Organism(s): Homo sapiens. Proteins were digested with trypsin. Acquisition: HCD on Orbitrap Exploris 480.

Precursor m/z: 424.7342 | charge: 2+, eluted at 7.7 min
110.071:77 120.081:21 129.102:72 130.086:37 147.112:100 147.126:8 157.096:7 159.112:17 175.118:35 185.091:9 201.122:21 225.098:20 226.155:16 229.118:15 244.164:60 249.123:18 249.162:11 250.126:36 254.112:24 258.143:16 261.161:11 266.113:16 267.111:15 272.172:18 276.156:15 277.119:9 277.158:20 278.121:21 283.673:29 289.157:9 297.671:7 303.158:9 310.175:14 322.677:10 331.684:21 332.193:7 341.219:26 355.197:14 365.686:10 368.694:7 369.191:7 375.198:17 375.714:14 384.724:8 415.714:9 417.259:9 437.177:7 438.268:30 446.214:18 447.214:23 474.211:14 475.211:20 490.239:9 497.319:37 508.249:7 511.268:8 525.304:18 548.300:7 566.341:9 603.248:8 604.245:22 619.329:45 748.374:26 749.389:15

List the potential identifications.
VSHSPPPK
P(correct): 0.99

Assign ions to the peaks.
110.071 -> immonium H; 129.102 -> y1-H2O; 130.086 -> y1-NH3; 147.112 -> y1; 159.112 -> a2; 226.155 -> y2-H2O; 244.164 -> y2; 303.158 -> b6²⁺; 322.677 -> y6-H2O²⁺; 331.684 -> y6²⁺; 341.219 -> y3; 375.198 -> y7²⁺; 438.268 -> y4; 490.239 -> b5-H2O; 508.249 -> b5; 525.304 -> y5; 749.389 -> y7

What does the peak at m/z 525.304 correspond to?
You are looking at y5 at m/z 525.304, which corresponds to the last 5 residues (SPPPK), charge 1+.